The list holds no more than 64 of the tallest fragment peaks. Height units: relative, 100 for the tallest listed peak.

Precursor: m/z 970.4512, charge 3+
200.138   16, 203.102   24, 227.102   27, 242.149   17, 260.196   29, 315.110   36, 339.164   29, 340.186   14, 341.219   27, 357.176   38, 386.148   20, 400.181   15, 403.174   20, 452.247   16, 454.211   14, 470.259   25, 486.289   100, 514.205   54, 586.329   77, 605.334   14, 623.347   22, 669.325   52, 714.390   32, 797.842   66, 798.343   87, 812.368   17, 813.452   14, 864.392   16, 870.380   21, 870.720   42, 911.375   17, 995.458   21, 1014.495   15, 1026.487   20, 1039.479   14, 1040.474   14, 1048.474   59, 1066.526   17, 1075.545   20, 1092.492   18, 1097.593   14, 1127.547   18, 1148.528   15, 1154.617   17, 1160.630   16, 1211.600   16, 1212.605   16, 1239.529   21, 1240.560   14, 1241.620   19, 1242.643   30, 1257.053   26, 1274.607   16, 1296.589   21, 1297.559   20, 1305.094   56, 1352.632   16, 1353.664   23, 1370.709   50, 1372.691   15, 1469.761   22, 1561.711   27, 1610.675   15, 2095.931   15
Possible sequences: unassigned
Precursor neutral mass: 2908.332 Da

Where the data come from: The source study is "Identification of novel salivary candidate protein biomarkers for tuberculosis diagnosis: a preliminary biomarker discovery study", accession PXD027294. The origin of the sample is Homo sapiens. Salivary proteins methanol/chloroform precipitated, FASP trypsin digestion, C18 desalting; nanoLC C18 (60 min 6-40% acetonitrile gradient) on Q Exactive Orbitrap, top-10 data-dependent acquisition, positive mode. The sample: material: saliva. The sample was digested using trypsin. Tandem mass spectra were obtained on Q Exactive by means of HCD fragmentation.